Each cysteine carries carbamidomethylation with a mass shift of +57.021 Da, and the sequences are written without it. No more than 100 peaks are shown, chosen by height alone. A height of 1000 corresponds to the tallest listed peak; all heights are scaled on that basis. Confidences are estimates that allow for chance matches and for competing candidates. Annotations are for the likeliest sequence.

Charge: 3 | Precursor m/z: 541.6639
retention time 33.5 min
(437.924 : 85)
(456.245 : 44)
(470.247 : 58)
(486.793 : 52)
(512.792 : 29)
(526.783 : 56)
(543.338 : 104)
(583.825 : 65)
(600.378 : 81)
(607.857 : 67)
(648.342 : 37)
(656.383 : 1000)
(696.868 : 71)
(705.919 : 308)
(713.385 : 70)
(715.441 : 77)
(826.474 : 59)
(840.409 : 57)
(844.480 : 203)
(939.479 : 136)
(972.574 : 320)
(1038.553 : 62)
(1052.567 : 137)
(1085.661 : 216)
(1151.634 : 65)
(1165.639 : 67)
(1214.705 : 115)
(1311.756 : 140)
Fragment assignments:
  656.383 y11^2+
  972.574 y8
  705.919 y12^2+
  1085.661 y9
  844.480 y7
  1311.756 y11
  1214.705 y10
  543.338 y9^2+
  437.924 y11^3+
  715.441 y6
  607.857 y10^2+
  1151.634 b10
  826.474 y7-H2O
  486.793 y8^2+
  456.245 internal DQVL
Matches:
* IVVPEIKEDQVLIK 0.99
PTMs: none
Calculated mass: 1621.9655 Da
Error: +2.7 ppm
Bonds covered: 8 of 13
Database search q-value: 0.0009
Organism: Arabidopsis thaliana
Specificity: one end was not made by the enzyme

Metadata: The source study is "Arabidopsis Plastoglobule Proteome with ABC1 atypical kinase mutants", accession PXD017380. Source species: Arabidopsis thaliana. Experimental condition: strain: Col-0; time: 2.5 weeks growth; medium: soil, 16 hour photoperiod. Proteins were cut into peptides with trypsin. Mass spectrometer: Q Exactive.